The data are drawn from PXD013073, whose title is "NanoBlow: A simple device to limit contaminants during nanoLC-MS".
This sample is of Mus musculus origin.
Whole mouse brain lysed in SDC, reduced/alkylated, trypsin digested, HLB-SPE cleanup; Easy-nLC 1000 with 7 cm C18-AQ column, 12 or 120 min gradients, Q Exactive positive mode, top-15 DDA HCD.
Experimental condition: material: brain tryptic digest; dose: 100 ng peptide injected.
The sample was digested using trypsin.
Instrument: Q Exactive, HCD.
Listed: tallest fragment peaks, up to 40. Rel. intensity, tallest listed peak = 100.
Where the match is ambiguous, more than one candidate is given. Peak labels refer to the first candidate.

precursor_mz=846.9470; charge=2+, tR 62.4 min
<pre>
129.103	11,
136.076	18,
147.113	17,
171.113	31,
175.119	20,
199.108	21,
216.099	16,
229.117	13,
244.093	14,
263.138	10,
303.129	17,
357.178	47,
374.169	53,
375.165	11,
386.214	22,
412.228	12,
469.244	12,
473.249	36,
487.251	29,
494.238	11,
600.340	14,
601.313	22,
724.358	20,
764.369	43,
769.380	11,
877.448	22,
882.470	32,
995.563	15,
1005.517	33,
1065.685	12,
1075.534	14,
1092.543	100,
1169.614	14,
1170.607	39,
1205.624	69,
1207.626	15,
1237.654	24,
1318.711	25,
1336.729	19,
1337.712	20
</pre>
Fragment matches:
- y1, 147.113
- y3, 412.228
- y6, 769.380
- y7, 882.470
- y8, 995.563
- y10, 1237.654
- y11, 1336.729
- b2, 229.117
- b3, 357.178
- y1-H2O, 129.103
- y11-H2O, 1318.711
- int(LDHQ), 494.238
Best match: IDQVNQLLELDHQK
P(correct): 0.98
Calculated mass: 1691.8842 Da; Cleavages seen: 8 of 13; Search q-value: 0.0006; Source protein: COP9 signalosome complex subunit 2 (Cops2, P61202); Position in protein: 402-415; Organism: Mus musculus; Measured neutral mass: 1691.879 Da
Further peaks fit a co-eluting peptide: SSQALLSQLYQSPNR (2+, m/z 846.44): y1 175.119, b3 303.129, b4 374.169, y3 386.214, y4 473.249, b5 487.251, b6 600.340, y6 764.369, y7 877.448, y8 1005.517, y9 1092.543, y10 1205.624